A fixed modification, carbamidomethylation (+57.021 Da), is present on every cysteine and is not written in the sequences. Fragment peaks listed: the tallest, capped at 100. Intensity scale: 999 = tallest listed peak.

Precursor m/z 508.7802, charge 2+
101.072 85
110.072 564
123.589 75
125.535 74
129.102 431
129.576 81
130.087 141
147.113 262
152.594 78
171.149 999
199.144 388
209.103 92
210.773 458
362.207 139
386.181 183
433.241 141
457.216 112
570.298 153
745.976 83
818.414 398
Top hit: VVTFHASQK [99%]
Theoretical neutral mass: 1015.5451 Da
Precursor error: +0.8 ppm
Matched intensity: 83%
From protein: Integration host factor subunit alpha (ihfA, A0AAE6DFQ9)
Observed mass: 1015.546 Da
Assignments:
101.072 imm Q
110.072 imm H
129.102 y1-H2O
130.087 y1-NH3
147.113 y1
171.149 a2
199.144 b2
209.103 HA internal
362.207 y3
386.181 TFH internal
433.241 y4
457.216 TFHA internal
570.298 y5
818.414 y7

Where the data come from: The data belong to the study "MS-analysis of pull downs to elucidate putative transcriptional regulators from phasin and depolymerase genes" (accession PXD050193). Source organism: Cupriavidus necator H16. Sample conditions: strain: Re2058/pCB113 (derived from H16); material: promoter pull-down eluate from crude protein extract; medium: mineral salts medium with canola oil and urea; treatment: promoter DNA pull-down. Digestion was done with trypsin. Measurements were performed with Q Exactive HF as the instrument. Fragments with a clear isotope pattern were recalculated as singly charged ions.